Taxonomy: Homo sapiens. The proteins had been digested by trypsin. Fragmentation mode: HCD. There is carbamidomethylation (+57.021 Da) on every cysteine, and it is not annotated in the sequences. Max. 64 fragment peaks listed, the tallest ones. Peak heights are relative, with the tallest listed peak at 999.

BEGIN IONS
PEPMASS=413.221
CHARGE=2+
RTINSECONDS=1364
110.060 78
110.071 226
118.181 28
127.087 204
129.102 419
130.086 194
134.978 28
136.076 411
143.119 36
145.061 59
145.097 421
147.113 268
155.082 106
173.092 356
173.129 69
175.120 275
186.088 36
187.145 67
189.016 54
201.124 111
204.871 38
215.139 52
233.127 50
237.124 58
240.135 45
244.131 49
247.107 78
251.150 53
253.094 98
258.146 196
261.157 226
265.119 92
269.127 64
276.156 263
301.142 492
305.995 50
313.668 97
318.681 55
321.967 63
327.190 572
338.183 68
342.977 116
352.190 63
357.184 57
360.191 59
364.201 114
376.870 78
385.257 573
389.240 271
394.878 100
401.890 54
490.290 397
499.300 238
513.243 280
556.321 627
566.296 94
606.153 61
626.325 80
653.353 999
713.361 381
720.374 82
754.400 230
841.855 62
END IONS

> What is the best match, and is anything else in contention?
ATYTLEK
Confidence: 99%

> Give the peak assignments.
129.102 (y1-H2O); 130.086 (y1-NH3); 136.076 (immonium Y); 145.097 (a2); 147.113 (y1); 155.082 (b2-H2O); 173.092 (b2); 258.146 (y2-H2O); 276.156 (y2); 389.240 (y3); 490.290 (y4); 653.353 (y5); 754.400 (y6)